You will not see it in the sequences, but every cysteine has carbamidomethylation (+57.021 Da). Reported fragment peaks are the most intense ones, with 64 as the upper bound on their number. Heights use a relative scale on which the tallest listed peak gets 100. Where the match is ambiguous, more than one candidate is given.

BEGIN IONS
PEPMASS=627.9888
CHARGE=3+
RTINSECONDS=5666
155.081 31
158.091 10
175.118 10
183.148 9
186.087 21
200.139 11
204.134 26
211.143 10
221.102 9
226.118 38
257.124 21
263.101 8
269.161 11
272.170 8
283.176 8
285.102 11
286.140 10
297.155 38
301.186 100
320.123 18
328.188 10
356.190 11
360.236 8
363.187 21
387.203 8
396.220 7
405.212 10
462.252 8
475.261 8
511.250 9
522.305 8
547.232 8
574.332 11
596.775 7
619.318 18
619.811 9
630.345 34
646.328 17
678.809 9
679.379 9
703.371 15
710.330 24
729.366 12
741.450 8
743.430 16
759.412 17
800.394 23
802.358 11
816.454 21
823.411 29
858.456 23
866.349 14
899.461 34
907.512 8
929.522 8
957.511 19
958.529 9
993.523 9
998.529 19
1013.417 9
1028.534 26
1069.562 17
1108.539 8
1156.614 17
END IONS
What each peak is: y3 = 301.186; y2 = 204.134; b7 = 866.349; b2 = 285.102; b8 = 1013.417; b2-CH4SO = 221.102; b4 = 547.232; y7 = 741.450; y3-H2O = 283.176
Peptide call: HM(ox)YVFGDFKDVLIPGK 0.90
Mods: oxidation on M2
Chemical formula: C89H132N20O23S
Calculated mass: 1880.9495 Da
Precursor error: -2.6 ppm
Explained intensity: 19%
Bonds covered: 7 of 15
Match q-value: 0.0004
Source protein: Endoplasmic reticulum resident protein 44 (ERP44, Q9BS26)
Residues the ladder does not order: H1-M2, Y3-V4, F5-D7, D10-I13, G15-K16

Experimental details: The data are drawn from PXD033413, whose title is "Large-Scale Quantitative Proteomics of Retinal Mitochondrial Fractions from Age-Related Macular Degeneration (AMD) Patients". Taxon: Homo sapiens. RPE pellets freeze/thawed, differential centrifugation to organelle-enriched fraction; surfactant cocktail extraction, precipitation, on-pellet tryptic digestion; nano-LC (65 cm C18, 180 min) Orbitrap Fusion Lumos DDA, HCD, 240k MS1 (IonStar label-free). Experimental condition: material: retinal pigment epithelium, organelle-enriched fraction; clinical group: early AMD (Minnesota Grading System stage 2). The protease used was trypsin. Tandem mass spectra were obtained on Orbitrap Fusion Lumos.